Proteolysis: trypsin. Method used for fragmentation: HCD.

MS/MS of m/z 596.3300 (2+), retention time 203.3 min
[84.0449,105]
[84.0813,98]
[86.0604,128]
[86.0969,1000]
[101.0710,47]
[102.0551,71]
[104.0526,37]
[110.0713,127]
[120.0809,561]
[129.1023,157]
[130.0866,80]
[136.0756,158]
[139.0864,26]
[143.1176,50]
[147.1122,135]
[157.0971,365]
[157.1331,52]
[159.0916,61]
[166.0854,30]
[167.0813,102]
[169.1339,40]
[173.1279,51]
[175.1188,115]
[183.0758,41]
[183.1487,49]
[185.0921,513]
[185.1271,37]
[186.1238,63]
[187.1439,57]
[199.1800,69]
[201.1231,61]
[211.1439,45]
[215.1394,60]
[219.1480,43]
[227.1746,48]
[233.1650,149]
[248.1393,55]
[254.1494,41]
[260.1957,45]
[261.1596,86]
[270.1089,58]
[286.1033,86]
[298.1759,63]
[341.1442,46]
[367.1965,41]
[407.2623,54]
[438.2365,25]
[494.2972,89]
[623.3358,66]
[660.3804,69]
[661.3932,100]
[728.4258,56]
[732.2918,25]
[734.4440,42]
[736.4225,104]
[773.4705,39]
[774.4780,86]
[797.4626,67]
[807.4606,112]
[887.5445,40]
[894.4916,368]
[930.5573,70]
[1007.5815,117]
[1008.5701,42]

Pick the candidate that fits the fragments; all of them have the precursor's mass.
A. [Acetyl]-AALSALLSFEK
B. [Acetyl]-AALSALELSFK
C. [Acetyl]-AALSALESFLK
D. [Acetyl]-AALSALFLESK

C, that is, [Acetyl]-AALSALESFLK.

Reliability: 99%
Ions assigned: 84.0449 imm E-H2O | 84.0813 imm K-NH3 | 86.0604 a1 | 86.0969 imm L/I | 102.0551 imm E | 120.0809 imm F | 129.1023 y1-H2O | 130.0866 y1-NH3 | 147.1122 y1 | 157.0971 a2 | 157.1331 internal-AL-CO | 167.0813 b2-H2O | 173.1279 internal-LS-CO | 185.0921 b2 | 185.1271 internal-AL | 201.1231 internal-LS | 233.1650 internal-FL-CO | 260.1957 y2 | 261.1596 internal-FL | 298.1759 b3 | 367.1965 b4-H2O | 407.2623 y3 | 438.2365 b5-H2O | 494.2972 y4 | 623.3358 y5 | 736.4225 y6 | 807.4606 y7 | 894.4916 y8 | 1007.5815 y9